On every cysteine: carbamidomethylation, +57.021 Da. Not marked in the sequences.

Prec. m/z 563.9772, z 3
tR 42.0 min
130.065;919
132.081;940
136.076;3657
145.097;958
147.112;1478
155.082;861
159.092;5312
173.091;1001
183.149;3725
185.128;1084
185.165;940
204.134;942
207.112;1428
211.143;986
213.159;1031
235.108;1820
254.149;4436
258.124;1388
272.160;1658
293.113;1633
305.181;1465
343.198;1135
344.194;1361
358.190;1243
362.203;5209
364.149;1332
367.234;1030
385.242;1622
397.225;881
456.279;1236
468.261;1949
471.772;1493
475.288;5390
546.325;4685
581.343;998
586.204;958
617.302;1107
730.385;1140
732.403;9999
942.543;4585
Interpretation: ATVIAYEPIWAIGTGK
Est. probability: 99%
Formula: C80H124N18O22
Precursor mass error: -2.4 ppm
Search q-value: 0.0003
Observed mass: 1688.910 Da
Fragment ions:
130.065;919 "?"
132.081;940 "?"
136.076;3657 "imm. Y"
145.097;958 "a2"
147.112;1478 "y1"
155.082;861 "b2-H2O"
159.092;5312 "imm. W"
173.091;1001 "b2"
183.149;3725 "int(PI-CO)"
185.128;1084 "int(IA)"
185.165;940 "int(VI-CO)"
204.134;942 "y2"
207.112;1428 "int(AY-CO)"
211.143;986 "int(PI)"
213.159;1031 "int(VI)"
235.108;1820 "int(AY)"
254.149;4436 "b3-H2O"
258.124;1388 "int(WA)"
272.160;1658 "b3"
293.113;1633 "int(YE)"
305.181;1465 "y3"
343.198;1135 "int(AIGT)"
344.194;1361 "y4-H2O"
358.190;1243 "y7-NH3 2+"
362.203;5209 "y4"
364.149;1332 "int(AYE)"
367.234;1030 "b4-H2O"
385.242;1622 "b4"
397.225;881 "int(PIW)"
456.279;1236 "b5"
468.261;1949 "int(PIWA)"
471.772;1493 "y9 2+"
475.288;5390 "y5"
546.325;4685 "y6"
581.343;998 "int(PIWAI)"
586.204;958 "?"
617.302;1107 "?"
730.385;1140 "?"
732.403;9999 "y7"
942.543;4585 "y9"

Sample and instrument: The digestion used trypsin. Instrument: Q Exactive HF (fragmentation by HCD).